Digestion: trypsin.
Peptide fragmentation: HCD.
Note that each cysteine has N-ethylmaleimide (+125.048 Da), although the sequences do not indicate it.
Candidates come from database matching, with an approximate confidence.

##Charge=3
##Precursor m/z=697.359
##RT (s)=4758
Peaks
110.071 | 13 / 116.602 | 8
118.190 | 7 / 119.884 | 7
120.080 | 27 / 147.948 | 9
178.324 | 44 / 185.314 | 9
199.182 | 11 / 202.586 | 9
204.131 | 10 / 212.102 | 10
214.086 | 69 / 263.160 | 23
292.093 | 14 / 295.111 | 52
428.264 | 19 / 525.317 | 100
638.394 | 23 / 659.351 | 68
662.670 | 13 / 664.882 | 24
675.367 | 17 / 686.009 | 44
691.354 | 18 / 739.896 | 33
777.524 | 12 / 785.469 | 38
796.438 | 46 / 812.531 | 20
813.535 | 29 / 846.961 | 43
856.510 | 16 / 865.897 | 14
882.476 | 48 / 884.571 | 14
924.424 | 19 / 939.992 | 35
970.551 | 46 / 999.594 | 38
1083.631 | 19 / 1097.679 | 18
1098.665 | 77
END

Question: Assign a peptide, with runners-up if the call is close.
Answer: {"NPDATIEEHINAFLPPGVR": "99%"}

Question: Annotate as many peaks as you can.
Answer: 110.071 is imm. H; 120.080 is imm. F; 212.102 is b2; 263.160 is y5(2+); 428.264 is y4; 525.317 is y5; 638.394 is y6; 659.351 is y18(3+); 675.367 is y12(2+); 691.354 is precursor-H2O(3+); 739.896 is y13(2+); 785.469 is y7; 796.438 is y14(2+); 846.961 is y15(2+); 856.510 is y8; 882.476 is y16(2+); 939.992 is y17(2+); 970.551 is y9; 1083.631 is y10